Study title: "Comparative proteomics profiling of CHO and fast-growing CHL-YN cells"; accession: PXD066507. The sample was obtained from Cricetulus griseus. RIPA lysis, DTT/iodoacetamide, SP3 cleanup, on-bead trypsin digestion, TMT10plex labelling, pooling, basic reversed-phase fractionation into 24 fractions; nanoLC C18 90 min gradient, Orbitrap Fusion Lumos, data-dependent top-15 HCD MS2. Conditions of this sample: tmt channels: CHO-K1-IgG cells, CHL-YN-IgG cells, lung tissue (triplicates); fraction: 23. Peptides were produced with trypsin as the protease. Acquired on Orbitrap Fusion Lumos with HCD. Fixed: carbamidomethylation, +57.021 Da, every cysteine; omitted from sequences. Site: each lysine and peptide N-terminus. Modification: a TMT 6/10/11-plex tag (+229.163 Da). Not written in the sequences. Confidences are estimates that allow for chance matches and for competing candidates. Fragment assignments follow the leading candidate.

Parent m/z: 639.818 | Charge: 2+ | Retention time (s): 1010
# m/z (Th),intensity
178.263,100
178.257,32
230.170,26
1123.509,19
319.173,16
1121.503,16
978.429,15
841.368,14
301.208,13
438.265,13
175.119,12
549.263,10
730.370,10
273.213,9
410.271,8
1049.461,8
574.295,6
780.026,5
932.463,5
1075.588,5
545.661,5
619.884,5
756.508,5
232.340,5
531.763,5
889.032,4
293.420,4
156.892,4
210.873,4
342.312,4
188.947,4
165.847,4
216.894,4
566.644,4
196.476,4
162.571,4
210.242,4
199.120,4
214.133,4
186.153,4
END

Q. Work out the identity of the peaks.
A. 175.119 is y1 +R, 319.173 is y3 +GS, 549.263 is y5 +TE, 841.368 is y7 +YE, 978.429 is y8 +H, 301.208 is b1 +A, 438.265 is b2 +H, 730.370 is b4 +YE, 273.213 is a1, 410.271 is a2, 230.170 is tag ion

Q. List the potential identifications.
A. AHYETEGSR
Probability: 0.98

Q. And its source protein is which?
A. Nuclear factor of activated T-cells, cytoplasmic 3 isoform X1 (Nfatc3, A0A9J7JJT5), residues 446 to 454; the same sequence is also encoded elsewhere (other genes: 5).

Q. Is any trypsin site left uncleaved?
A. No.

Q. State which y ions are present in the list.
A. y1, y3, y5, y7 and y8.